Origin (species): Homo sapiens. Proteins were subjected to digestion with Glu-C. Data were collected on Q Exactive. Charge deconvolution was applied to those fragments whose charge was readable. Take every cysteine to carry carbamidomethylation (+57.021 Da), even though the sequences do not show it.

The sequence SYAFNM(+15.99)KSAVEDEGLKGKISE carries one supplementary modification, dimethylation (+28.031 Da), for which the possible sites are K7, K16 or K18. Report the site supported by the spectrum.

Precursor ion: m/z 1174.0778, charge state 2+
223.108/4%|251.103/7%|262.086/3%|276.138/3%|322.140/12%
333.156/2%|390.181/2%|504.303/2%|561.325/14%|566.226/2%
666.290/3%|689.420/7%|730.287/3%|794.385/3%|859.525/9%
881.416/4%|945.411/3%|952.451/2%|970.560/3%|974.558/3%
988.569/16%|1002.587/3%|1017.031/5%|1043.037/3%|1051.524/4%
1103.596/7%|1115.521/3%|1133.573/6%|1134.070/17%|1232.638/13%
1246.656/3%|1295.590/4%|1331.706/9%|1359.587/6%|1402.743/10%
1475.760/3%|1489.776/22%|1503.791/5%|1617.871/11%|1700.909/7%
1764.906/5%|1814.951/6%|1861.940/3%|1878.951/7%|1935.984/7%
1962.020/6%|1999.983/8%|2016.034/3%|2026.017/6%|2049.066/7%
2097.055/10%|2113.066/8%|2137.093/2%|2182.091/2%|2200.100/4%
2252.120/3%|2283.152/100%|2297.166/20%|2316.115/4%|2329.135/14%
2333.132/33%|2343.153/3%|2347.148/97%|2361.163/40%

y4 at 504.303 and y5 at 561.325 can be explained by K18 but not by K16. Fits K18, not K7: y5 at 561.325, y9 at 988.569 and y14 at 1489.776. The modification is placed on K18, which gives SYAFNM(+15.99)KSAVEDEGLKGK(+28.03)ISE.

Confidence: 90%
Labelled peaks:
- a2, 223.108
- b2, 251.103
- b3, 322.140
- internal-AFN, 333.156
- internal-NM(+15.99)K, 390.181
- y4, 504.303
- y5, 561.325
- b5-NH3, 566.226
- b6-CH4SO, 666.290
- y6, 689.420
- b6, 730.287
- b7-CH4SO, 794.385
- y8, 859.525
- b8-CH4SO, 881.416
- b8, 945.411
- b9-CH4SO, 952.451
- y9-H2O, 970.560
- y9, 988.569
- b10-CH4SO, 1051.524
- y10, 1103.596
- b10, 1115.521
- y11, 1232.638
- b12-CH4SO, 1295.590
- y12, 1331.706
- b12, 1359.587
- y13, 1402.743
- y14, 1489.776
- y15, 1617.871
- y16-CH4SO, 1700.909
- y16, 1764.906
- y17-CH4SO, 1814.951
- y17, 1878.951
- b18-CH4SO, 1935.984
- y18-CH4SO, 1962.020
- b18, 1999.983
- y18, 2026.017
- b19-CH4SO, 2049.066
- y19, 2097.055
- b19, 2113.066
- b20-H2O, 2182.091
- b20, 2200.100
- prec, 2347.148